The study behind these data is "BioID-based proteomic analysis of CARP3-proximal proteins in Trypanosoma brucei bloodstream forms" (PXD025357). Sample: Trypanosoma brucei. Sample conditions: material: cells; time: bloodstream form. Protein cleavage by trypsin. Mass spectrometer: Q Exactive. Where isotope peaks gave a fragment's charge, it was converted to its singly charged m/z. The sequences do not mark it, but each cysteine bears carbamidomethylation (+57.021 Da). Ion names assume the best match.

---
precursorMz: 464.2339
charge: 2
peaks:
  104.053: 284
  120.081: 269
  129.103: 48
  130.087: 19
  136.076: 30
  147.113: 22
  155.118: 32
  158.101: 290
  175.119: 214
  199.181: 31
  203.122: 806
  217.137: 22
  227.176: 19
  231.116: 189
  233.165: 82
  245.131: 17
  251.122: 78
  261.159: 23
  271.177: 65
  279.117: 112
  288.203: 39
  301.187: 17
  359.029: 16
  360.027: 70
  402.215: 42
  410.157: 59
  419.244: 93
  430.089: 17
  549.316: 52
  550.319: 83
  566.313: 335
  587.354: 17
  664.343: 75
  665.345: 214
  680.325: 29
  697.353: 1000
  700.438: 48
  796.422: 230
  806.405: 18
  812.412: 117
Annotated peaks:
175.119 → y1 +R
288.203 → y2 +L
419.244 → y3 +M
566.313 → y4 +F
697.353 → y5 +M
796.422 → y6 +V
231.116 → b2 +MV
271.177 → y2-NH3
402.215 → y3-NH3
680.325 → y5-NH3
203.122 → a2
217.137 → int(ML-CO)
245.131 → int(ML)
251.122 → int(MF-CO)
279.117 → int(MF)
410.157 → int(MFM)
104.053 → immonium M
120.081 → immonium F
Sequence: MVMFMLR (very high)
Elemental formula: C41H70N10O8S3
Calculated monoisotopic mass: 926.4540 Da
Share of listed intensity explained: 74%
Backbone bonds with an ion: 6 of 6
From protein: Asparagine synthetase a, putative (Tb07.27M11.260, Q57WT9)
Location: 322-328
Measured neutral mass: 926.453 Da